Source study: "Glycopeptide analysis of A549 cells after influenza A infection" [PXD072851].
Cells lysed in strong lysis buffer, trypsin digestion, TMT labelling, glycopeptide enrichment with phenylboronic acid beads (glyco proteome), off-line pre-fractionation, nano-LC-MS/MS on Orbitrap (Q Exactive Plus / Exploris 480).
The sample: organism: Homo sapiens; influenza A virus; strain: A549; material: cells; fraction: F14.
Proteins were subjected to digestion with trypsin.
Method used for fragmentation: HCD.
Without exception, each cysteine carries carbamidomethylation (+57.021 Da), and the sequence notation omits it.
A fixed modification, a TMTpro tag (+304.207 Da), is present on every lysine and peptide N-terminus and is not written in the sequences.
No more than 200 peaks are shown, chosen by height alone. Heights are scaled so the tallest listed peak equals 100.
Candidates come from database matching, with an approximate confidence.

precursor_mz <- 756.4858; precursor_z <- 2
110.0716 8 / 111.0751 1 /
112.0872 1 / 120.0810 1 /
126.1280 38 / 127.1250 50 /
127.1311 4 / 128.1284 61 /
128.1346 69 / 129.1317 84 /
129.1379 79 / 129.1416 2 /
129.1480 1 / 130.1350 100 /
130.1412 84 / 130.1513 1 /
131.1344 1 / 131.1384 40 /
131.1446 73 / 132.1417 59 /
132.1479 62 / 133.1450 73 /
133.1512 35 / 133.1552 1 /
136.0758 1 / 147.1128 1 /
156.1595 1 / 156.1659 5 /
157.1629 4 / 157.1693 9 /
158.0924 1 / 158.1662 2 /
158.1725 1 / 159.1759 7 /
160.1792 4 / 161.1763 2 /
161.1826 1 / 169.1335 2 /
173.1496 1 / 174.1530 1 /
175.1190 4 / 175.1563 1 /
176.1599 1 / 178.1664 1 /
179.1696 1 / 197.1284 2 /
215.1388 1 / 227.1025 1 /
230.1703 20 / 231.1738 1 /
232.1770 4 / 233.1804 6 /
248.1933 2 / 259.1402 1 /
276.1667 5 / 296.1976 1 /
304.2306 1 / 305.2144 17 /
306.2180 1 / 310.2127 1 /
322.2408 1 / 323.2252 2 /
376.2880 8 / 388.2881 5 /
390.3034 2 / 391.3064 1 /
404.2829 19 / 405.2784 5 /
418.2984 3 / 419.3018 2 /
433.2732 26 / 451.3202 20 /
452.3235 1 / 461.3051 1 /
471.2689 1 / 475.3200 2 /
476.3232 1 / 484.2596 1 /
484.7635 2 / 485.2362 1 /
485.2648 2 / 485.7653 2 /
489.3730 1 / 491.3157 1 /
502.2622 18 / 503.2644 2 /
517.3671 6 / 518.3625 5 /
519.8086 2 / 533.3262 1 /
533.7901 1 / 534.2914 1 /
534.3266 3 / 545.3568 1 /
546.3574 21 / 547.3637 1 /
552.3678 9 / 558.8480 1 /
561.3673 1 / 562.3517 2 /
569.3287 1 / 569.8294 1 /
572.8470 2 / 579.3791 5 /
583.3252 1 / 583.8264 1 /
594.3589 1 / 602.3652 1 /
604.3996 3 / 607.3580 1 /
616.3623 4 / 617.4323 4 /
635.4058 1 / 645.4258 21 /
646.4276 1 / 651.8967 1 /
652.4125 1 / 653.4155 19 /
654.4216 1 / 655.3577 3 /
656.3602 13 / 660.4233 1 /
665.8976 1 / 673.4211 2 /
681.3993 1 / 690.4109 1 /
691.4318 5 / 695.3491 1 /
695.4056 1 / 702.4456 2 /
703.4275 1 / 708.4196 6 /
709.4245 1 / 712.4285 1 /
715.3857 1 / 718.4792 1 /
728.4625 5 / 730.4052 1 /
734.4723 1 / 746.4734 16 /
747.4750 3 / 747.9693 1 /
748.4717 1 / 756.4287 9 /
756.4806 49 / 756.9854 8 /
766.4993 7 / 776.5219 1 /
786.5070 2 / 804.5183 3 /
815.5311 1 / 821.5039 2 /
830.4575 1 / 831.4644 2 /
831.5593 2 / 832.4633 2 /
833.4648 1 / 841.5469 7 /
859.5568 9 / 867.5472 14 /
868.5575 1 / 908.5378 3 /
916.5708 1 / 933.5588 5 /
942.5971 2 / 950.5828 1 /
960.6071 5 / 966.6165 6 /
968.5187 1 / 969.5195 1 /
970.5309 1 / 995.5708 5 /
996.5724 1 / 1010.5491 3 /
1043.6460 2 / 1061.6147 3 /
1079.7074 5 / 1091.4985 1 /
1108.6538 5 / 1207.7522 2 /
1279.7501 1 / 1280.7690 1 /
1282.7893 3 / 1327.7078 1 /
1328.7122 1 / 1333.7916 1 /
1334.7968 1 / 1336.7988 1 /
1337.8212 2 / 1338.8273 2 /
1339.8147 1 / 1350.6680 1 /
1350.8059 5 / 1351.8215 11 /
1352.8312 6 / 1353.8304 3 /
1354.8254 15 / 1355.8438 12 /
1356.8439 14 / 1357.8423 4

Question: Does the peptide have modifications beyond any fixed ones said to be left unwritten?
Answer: Modifications to report: none.

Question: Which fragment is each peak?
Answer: 126.1280 reporter; 127.1250 reporter; 127.1311 reporter; 128.1284 reporter; 128.1346 reporter; 129.1317 reporter; 129.1379 reporter; 129.1416 reporter; 130.1350 reporter; 130.1412 reporter; 131.1344 reporter; 131.1384 reporter; 131.1446 reporter; 132.1417 reporter; 132.1479 reporter; 133.1450 reporter; 133.1512 reporter; 133.1552 reporter; 305.2144 whole tag; 306.2180 whole tag isotope; 405.2784 a1; 433.2732 b1; 451.3202 y1; 452.3235 y1 isotope; 518.3625 a2; 546.3574 b2; 547.3637 b2 isotope; 552.3678 y2; 617.4323 a3; 635.4058 y3-H2O; 645.4258 b3; 646.4276 b3 isotope; 653.4155 y3; 654.4216 y3 isotope; 718.4792 a4; 728.4625 b4-H2O; 746.4734 b4; 747.4750 b4 isotope; 748.4717 b4 2nd isotope; 766.4993 y4; 831.5593 a5; 841.5469 b5-H2O; 859.5568 b5; 867.5472 y5; 868.5575 y5 isotope; 942.5971 b6-H2O; 960.6071 b6; 966.6165 y6; 1043.6460 b7-H2O; 1079.7074 y7

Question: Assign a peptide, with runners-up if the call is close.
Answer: QLVTITTK, probability 99%
Likely interfering peptide: VISSIEQK (2+, m/z 756.47): 517.3671 b2; 579.3791 y2; 604.3996 b3; 691.4318 b4; 708.4196 y3; 804.5183 b5; 821.5039 y4; 908.5378 y5; 933.5588 b6; 995.5708 y6; 1061.6147 b7; 1108.6538 y7